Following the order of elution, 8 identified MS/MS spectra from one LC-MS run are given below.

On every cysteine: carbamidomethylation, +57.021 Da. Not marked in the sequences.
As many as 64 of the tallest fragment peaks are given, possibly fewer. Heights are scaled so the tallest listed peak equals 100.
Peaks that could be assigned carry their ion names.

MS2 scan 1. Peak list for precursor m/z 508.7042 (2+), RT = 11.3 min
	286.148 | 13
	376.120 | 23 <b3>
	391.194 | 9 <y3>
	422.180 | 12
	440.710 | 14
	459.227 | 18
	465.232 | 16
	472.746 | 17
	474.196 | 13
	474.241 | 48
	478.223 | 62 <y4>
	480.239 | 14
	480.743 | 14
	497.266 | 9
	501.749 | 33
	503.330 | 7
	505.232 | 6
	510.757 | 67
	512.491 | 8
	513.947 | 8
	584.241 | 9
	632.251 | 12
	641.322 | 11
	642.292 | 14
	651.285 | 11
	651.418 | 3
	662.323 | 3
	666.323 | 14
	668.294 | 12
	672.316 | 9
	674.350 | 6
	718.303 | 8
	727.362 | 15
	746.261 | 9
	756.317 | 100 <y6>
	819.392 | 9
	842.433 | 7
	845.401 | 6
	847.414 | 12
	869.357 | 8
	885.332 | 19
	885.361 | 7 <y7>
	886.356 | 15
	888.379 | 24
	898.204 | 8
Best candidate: MEDYSESR - confident, 98%
Chemical formula: C40H61N11O18S
Protein: Photosensory histidine protein kinase LovK (lovK, A0A0H3C379)
Protein positions: 1-8
Neutral mass: 1015.394 Da

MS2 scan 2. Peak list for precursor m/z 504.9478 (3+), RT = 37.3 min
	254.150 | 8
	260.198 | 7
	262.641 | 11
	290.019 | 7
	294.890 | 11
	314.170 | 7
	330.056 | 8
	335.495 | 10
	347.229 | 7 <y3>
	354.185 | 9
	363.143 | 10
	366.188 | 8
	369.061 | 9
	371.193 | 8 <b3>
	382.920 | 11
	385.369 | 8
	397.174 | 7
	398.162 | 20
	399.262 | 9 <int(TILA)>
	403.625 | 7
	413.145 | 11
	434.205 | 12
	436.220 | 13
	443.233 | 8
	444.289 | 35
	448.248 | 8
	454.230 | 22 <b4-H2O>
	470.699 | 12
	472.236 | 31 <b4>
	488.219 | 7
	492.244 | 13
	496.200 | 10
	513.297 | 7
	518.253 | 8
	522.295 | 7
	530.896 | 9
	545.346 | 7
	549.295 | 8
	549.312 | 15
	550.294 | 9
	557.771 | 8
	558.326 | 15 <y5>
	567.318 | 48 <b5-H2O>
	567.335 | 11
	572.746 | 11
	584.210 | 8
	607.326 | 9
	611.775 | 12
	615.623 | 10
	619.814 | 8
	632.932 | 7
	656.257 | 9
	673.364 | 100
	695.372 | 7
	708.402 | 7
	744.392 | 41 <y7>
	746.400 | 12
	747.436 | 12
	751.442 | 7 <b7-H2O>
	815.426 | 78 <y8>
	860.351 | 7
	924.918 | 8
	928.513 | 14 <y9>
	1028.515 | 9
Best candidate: EIQTILAADNPVTK - confident, 99%
Chemical formula: C66H113N17O23
Protein: N-succinylarginine dihydrolase 1 (astB1, Q9AAL4)
Protein positions: 324-337
Neutral mass: 1511.822 Da

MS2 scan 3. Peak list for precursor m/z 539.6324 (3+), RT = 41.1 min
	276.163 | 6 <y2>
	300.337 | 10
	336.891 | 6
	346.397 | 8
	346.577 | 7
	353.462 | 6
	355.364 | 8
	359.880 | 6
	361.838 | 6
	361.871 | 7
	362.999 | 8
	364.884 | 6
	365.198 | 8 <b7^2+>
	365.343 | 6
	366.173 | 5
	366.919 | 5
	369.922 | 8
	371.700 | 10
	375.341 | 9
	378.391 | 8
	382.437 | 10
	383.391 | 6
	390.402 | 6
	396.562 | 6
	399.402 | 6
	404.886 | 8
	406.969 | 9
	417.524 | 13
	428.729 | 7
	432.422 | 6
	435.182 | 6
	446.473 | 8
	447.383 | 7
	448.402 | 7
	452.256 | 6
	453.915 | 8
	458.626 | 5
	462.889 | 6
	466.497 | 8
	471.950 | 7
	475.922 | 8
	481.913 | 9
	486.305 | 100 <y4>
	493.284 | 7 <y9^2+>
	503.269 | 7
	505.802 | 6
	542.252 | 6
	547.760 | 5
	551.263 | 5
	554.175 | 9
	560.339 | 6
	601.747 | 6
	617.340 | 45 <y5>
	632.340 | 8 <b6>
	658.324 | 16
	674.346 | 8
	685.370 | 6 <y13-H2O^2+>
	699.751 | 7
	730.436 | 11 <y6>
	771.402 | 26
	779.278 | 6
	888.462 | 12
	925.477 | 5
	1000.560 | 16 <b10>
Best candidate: TKPAFSPSALMPLTR - probable, 90%
Chemical formula: C73H121N19O20S
Protein: Phenylalanine--tRNA ligase beta subunit (pheT, Q9A9E5)
Protein positions: 699-713
Neutral mass: 1615.875 Da

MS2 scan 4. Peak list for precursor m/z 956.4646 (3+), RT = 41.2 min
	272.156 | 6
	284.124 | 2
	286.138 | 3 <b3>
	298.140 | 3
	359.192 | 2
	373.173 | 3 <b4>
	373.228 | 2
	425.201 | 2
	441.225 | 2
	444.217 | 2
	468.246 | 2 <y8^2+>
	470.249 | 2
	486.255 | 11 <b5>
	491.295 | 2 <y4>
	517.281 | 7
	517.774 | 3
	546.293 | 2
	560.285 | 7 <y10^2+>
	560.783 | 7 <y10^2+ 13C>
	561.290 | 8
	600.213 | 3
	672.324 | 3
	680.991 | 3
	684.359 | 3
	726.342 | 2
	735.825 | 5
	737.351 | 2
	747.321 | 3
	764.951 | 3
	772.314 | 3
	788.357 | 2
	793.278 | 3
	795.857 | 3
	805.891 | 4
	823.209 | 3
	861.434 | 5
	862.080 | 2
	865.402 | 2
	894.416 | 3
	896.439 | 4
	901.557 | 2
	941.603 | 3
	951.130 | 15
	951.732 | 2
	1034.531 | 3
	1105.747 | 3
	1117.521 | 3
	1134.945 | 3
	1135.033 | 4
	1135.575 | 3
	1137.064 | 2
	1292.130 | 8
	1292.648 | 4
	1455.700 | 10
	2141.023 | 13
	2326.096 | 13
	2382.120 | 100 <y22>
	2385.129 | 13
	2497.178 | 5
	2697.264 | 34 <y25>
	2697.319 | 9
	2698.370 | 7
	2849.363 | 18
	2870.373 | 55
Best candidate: AVDSLGGQYWTAEDVGVSPSDLESTRK - probable, 90%
Chemical formula: C123H191N33O46
Protein: Glutamate dehydrogenase/leucine dehydrogenase (CCNA_02164, A0A0H3CBC2)
Protein positions: 102-128
Neutral mass: 2866.372 Da

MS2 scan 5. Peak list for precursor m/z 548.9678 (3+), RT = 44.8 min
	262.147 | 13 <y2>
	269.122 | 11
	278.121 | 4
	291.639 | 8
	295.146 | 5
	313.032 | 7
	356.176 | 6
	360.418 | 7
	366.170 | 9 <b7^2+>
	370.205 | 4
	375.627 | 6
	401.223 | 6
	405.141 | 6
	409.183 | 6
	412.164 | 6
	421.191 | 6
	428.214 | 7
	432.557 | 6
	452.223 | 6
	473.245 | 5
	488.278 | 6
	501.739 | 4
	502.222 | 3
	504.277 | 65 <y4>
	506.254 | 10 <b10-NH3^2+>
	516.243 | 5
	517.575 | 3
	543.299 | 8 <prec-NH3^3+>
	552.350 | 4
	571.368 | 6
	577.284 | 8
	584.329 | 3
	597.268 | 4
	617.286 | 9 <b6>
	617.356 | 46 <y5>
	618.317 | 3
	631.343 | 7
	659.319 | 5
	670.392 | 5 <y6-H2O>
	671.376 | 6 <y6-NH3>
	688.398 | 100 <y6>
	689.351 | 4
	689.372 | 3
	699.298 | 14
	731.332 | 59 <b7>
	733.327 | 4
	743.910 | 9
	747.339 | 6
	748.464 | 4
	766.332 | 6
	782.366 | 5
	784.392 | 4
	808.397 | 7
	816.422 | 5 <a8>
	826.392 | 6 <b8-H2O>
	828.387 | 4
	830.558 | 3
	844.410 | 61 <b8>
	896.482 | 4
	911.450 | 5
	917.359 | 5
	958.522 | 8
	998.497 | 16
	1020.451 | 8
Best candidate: KGNTSENLIALLESR - confident, 99%
Chemical formula: C69H121N21O25
Protein: Small ribosomal subunit protein uS4 (rpsD, B8H053)
Protein positions: 81-95
Neutral mass: 1643.882 Da

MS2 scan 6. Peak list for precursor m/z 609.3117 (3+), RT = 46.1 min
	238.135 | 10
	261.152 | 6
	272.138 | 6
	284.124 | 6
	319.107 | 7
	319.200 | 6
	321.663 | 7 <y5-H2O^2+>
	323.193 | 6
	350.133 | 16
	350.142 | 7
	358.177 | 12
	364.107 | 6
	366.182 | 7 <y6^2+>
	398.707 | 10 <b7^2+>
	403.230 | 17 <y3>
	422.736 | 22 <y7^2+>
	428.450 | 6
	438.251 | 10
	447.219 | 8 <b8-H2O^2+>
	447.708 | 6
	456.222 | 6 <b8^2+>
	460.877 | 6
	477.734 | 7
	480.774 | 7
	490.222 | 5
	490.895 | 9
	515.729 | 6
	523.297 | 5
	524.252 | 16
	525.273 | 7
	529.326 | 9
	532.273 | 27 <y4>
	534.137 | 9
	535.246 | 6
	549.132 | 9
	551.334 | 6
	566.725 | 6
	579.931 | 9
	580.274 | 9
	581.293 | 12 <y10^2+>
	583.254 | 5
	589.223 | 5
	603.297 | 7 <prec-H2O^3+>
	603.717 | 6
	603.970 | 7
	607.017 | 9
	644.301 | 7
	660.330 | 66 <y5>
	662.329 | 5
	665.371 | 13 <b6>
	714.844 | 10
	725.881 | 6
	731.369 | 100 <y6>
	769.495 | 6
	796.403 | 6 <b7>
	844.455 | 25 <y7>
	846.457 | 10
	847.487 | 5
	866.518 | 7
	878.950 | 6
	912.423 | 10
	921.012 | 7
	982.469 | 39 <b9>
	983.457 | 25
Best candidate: SLHVLDMDALAQEVER - confident, 99%
Chemical formula: C77H128N22O27S
Protein: CRP-family transcription regulator (CCNA_01478, A0A0H3C6P7)
Protein positions: 228-243
Neutral mass: 1824.913 Da

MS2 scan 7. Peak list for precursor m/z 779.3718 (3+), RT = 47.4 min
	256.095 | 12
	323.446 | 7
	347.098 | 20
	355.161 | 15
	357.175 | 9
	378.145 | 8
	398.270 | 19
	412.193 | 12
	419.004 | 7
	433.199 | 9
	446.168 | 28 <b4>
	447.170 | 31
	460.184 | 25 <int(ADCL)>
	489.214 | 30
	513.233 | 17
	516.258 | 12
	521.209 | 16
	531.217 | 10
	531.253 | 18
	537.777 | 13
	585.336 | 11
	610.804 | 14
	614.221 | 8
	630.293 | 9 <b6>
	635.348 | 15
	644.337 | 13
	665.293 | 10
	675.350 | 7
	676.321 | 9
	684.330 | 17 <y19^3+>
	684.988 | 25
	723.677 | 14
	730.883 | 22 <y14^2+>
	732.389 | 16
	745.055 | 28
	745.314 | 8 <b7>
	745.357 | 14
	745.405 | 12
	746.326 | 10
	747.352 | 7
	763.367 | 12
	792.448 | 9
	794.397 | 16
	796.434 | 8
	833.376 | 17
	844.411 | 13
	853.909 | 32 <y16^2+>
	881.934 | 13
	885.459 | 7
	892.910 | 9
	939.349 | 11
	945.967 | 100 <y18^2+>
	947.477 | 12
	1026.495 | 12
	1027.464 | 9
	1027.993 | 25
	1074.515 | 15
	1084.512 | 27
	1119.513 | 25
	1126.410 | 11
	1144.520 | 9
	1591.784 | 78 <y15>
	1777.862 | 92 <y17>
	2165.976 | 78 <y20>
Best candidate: VADCLADMAAVFGADRPAAVCR - probable, 90%
Chemical formula: C97H158N30O31S3
Protein: Ribosomal RNA small subunit methyltransferase I (rsmI, A0A0H3C5A7)
Protein positions: 180-201
Neutral mass: 2335.094 Da

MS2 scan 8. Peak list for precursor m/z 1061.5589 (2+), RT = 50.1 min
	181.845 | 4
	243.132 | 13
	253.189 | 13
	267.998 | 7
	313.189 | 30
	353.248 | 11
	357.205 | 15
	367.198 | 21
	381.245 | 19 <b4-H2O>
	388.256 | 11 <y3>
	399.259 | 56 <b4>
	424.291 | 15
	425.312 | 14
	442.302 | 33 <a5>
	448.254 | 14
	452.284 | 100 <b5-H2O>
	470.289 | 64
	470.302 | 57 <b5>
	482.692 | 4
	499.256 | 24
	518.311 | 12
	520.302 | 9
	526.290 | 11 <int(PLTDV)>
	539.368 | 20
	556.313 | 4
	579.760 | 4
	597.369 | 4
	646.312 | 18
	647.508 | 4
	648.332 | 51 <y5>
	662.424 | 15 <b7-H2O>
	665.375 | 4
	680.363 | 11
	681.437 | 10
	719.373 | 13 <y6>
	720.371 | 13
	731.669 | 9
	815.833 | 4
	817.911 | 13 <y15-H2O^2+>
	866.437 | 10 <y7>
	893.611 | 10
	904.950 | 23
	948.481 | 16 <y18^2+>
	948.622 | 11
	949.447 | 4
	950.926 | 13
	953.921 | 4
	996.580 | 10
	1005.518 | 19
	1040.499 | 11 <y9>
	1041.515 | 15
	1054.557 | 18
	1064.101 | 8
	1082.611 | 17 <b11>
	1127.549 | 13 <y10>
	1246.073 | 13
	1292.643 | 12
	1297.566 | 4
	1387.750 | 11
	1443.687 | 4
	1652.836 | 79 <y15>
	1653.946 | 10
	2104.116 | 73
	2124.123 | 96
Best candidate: LIATAPLTDVSSSFAMEQIK - probable, 90%
Chemical formula: C94H156N22O31S
Protein: AsnC-family transcriptional regulator (CCNA_00432, A0A0H3C5E2)
Protein positions: 135-154
Neutral mass: 2121.103 Da

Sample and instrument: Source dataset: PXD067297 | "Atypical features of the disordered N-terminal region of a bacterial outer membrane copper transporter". The sample under study is from Caulobacter vibrioides NA1000. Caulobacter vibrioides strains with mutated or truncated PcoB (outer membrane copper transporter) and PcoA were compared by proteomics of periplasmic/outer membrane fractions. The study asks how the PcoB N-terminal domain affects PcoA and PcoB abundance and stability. Proteins were digested with trypsin. The mass spectrometer used for acquisition was timsTOF Pro.